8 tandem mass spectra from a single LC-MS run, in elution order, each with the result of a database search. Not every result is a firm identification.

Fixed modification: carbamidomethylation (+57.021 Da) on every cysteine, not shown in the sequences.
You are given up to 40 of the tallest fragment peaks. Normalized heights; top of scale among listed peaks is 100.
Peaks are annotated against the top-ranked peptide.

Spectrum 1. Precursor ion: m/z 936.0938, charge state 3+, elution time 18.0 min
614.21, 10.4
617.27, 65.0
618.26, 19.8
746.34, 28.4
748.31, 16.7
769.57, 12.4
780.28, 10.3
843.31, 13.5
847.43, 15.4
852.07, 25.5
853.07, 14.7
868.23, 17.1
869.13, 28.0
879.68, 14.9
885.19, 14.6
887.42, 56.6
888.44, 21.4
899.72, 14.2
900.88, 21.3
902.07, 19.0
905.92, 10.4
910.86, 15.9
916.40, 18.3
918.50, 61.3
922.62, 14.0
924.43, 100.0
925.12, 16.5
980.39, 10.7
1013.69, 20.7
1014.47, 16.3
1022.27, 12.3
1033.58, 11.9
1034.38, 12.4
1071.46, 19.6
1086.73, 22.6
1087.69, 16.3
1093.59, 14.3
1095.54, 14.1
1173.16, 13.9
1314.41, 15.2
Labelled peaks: nothing assigned
Sequences that fit: no confident match

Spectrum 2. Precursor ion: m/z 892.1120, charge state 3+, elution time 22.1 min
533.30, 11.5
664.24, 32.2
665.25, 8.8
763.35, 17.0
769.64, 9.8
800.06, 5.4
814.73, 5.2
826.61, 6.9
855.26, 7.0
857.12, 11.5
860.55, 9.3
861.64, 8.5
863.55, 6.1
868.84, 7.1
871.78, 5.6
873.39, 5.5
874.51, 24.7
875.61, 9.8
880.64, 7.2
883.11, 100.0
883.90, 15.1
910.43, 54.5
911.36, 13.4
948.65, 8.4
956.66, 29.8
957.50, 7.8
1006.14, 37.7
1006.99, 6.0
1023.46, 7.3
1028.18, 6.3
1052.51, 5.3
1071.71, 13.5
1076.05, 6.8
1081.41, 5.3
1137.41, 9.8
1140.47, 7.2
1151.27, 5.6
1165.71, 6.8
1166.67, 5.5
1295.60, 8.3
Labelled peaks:
  533.30 y4
  763.35 y6
  910.43 y7
  1023.46 y8
  1137.41 y9
  1052.51 b10
  1165.71 b11
  769.64 b14^2
  826.61 b15^2
  883.11 b16^2
  956.66 b17^2
  1071.71 b19^2
  664.24 y5 or b7
  1006.14 y16^2 or b18^2
  911.36 y7 M+1
  1166.67 b11 M+1
Sequences that fit:
  IPGDLPAFQILENENIFVMDQDR (fairly confident)
Molecular formula: C119H184N30O38S; Bonds covered: 7 of 22; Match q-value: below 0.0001; Residues whose order the peaks leave open: I1-I10, E12-E14, V18-M19, D20-R23

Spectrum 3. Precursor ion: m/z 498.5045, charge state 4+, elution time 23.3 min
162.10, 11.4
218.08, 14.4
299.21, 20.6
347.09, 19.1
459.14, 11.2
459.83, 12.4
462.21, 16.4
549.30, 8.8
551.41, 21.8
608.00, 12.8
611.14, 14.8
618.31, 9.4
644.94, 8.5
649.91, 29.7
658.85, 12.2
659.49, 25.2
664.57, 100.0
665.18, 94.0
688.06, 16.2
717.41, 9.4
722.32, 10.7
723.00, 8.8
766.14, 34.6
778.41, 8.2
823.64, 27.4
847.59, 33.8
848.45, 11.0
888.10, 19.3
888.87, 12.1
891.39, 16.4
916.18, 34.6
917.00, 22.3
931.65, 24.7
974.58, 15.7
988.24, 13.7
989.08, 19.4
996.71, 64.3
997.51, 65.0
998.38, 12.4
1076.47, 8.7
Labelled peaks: nothing assigned
Sequences that fit: no confident match

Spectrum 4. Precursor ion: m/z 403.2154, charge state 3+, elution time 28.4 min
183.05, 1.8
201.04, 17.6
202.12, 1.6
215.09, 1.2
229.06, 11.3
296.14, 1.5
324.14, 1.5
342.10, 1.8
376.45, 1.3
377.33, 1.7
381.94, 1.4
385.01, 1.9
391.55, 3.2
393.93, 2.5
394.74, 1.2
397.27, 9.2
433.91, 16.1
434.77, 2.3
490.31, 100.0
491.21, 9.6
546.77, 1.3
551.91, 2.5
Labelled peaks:
  433.91 y7^2
  490.31 y8^2
  229.06 b2
  201.04 a2
  397.27 prec-18^3
Sequences that fit:
  DLLNEHLPEK (fairly confident)
Molecular formula: C53H86N14O18; Bonds covered: 2 of 9; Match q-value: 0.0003; Residues whose order the peaks leave open: D1-L2, N4-K10

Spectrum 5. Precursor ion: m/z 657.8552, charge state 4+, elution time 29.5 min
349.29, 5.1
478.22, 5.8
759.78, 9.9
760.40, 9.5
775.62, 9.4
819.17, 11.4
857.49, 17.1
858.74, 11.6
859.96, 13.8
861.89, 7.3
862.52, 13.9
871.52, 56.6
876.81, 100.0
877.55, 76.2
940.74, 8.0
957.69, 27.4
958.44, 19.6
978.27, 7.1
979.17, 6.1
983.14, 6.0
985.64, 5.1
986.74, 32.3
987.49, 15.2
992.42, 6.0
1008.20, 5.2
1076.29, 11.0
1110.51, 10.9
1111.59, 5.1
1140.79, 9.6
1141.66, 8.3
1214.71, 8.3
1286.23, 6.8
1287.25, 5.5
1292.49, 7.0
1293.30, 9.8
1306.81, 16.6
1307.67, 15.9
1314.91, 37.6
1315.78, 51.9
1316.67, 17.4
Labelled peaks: nothing assigned
Sequences that fit: unknown

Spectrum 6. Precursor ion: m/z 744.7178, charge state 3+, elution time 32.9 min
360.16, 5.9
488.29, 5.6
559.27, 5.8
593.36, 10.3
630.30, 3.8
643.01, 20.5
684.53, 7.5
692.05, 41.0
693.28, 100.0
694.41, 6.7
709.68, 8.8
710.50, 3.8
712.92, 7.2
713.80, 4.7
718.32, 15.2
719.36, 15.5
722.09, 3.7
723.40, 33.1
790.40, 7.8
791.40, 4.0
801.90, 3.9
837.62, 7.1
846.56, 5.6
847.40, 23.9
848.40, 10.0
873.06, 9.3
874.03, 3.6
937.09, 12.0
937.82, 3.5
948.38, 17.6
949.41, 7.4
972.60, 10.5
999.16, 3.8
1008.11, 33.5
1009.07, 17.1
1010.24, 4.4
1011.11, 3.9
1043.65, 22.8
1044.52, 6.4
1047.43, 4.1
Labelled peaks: nothing assigned
Sequences that fit: not identified

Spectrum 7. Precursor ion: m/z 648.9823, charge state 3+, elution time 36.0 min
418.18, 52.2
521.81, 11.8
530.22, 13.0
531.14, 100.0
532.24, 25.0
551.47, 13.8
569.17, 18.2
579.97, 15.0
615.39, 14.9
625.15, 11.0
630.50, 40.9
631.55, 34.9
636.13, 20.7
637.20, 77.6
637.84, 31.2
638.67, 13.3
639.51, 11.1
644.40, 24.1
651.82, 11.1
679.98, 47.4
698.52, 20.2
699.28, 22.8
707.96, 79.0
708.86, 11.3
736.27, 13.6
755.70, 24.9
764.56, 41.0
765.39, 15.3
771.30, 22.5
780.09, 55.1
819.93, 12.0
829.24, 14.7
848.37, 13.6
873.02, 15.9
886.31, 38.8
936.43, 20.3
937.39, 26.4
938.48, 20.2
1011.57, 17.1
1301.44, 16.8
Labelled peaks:
  418.18 y3
  531.14 y4
  644.40 y5
  530.22 y8^2
  579.97 y9^2
  615.39 y10^2
  679.98 y11^2
  736.27 y12^2
  780.09 y13^2
  873.02 y15^2
  1301.44 b12
  707.96 b13^2
  764.56 b14^2
  829.24 b15^2
  569.17 b6-18
  819.93 b15-18^2
  886.31 b9 or b16^2
  532.24 y4 M+1
Sequences that fit:
  EAGESIEAVNDWLLENR (confident)
Molecular formula: C83H129N23O31; Bonds covered: 11 of 16; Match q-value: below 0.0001; Source protein: DegV family protein (B2M23_02140, A0AAC9W1V8); Protein's organism: Eubacterium limosum; Residues whose order the peaks leave open: E1-A2, G3-E4, N10-W12, N16-R17

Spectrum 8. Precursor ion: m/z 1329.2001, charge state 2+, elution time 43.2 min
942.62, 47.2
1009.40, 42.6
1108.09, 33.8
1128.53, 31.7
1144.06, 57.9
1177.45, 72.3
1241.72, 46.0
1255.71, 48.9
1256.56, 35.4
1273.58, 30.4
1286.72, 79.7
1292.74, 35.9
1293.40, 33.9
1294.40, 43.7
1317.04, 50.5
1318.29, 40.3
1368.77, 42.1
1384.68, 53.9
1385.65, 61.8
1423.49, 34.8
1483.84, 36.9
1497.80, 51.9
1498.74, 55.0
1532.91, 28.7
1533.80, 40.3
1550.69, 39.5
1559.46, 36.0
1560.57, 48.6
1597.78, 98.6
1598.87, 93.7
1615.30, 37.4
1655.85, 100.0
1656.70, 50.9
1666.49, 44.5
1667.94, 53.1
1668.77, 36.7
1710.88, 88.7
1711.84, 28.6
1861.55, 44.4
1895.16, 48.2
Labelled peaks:
  942.62 y9
  1255.71 y12
  1384.68 y13
  1483.84 y14
  1597.78 y15
  1710.88 y16
  1273.58 b12
  1256.56 y12 M+1
  1598.87 y15 M+1
  1711.84 y16 M+1
Sequences that fit:
  GFAEQAETIINVEQNATGQLAALLR (fairly confident)
Molecular formula: C115H189N33O39; Bonds covered: 6 of 24; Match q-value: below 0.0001; Residues whose order the peaks leave open: G1-I9, Q14-A16, T17-R25

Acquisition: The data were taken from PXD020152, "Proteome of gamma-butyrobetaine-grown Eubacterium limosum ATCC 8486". Source organism: Eubacterium limosum. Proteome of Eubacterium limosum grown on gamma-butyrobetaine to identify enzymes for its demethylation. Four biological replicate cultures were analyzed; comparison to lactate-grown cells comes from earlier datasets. Sample details: strain: ATCC 8486; genome: CP019962.1; material: cells; treatment: gamma-butyrobetaine as growth substrate; dose: 50 mM; medium: defined anaerobic low salt medium. The digestion used trypsin. MS/MS acquired on Orbitrap Fusion. Fragment masses are of low resolution, good to about 0.5 m/z.